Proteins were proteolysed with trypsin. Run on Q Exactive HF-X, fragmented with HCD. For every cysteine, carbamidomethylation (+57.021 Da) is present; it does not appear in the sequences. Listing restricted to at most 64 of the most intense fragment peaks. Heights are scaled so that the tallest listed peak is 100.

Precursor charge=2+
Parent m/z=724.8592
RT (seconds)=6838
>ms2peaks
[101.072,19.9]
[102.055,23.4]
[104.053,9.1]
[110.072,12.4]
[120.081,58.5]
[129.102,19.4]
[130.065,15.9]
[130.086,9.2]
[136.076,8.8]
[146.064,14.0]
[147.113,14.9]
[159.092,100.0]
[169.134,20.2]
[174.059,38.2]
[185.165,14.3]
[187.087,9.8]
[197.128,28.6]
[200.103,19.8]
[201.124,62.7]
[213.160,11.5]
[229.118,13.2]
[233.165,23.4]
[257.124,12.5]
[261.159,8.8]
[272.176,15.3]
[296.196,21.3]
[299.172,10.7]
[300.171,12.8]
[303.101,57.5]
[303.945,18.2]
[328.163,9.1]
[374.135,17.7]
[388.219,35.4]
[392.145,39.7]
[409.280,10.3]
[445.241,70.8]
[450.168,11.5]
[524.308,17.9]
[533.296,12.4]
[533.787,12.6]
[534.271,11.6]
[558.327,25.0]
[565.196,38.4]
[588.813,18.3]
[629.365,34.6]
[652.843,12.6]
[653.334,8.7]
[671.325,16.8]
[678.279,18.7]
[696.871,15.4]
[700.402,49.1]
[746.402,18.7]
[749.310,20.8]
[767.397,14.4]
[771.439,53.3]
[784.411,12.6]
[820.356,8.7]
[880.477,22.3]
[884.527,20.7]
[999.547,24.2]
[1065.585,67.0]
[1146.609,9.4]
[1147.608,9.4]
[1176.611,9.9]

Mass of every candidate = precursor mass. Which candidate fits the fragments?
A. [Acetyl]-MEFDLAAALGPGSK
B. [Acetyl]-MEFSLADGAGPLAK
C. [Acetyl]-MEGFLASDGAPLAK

A, i.e. [Acetyl]-MEFDLAAALGPGSK. How many b and y ions match? 17 for A, 6 for B and 4 for C.

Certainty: very strong
Identified fragments: {"102.06": "E immonium", "104.05": "M immonium", "120.08": "F immonium", "129.10": "y1-H2O", "130.09": "y1-NH3", "146.06": "a1", "147.11": "y1", "174.06": "b1", "303.10": "b2", "374.14": "int(EFD-H2O)", "388.22": "y4", "392.15": "int(EFD)", "445.24": "y5", "450.17": "b3", "558.33": "y6", "565.20": "b4", "629.37": "y7", "678.28": "b5", "700.40": "y8", "749.31": "b6", "771.44": "y9", "820.36": "b7", "884.53": "y10", "999.55": "y11", "1146.61": "y12", "1147.61": "y12 M+1"}
Looks chimeric with: DIPVVIDADGLWLVAQQPALIHSYHK, charge 4, m/z 725.39; its peaks: b2 229.12, b5 524.31, y4 534.27, y5 671.33, y6 784.41, y9 1065.59